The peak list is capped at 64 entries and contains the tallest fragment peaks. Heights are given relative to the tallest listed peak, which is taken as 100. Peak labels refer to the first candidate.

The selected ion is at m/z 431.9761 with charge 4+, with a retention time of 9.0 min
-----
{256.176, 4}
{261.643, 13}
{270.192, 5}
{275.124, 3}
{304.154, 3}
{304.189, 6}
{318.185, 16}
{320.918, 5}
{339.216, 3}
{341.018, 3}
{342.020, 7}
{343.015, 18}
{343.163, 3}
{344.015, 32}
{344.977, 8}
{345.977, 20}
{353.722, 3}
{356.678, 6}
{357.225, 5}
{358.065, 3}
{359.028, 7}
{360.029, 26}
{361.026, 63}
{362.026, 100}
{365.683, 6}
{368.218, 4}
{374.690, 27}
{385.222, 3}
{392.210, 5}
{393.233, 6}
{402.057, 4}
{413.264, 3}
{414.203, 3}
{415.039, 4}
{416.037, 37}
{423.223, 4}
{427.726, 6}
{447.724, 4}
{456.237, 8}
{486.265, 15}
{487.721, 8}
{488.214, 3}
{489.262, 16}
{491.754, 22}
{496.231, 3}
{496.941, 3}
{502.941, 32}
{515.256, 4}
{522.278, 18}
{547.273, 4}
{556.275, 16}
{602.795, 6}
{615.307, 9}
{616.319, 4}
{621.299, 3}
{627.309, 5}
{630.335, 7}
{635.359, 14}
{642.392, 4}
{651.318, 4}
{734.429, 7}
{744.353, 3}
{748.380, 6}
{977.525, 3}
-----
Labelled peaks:
256.176 b2
261.643 b4^2+
318.185 b5^2+
343.163 internal VQD
365.683 y6-H2O^2+
374.690 y6^2+
385.222 y3
393.233 b3
427.726 precursor-NH3^4+
487.721 y8-NH3^2+
489.262 b8^2+
496.231 y8^2+
522.278 b4
635.359 b5
651.318 y5
734.429 b6
748.380 y6
977.525 b8
Plausible peptides:
- VRHELVQDPEHHTK (99%)
Modified residues: none | Theoretical neutral mass: 1723.8754 Da | Precursor mass error: -0.1 ppm | Intensity explained: 23% | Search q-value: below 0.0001 | Protein match: DNA gyrase subunit B (gyrB, Q1DFM8) | Location: 658-671 | Neutral mass: 1723.875 Da | Residues the ladder does not order: V1-R2, Q7-D8, E10-H11, H12-K14
Another precursor seems to contribute: RISEEEAQRPPEER (4+), giving b2 270.192, b3 357.225, b4 486.265, b5 615.307, y5 627.309, b6 744.353

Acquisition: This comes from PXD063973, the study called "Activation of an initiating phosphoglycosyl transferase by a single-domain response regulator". The origin of the sample is Myxococcus xanthus DK 1622. Sample details: strain: DK1622 background; material: cells. Digestion of the proteins employed trypsin. Spectra from Orbitrap Exploris 480, fragmentation method HCD.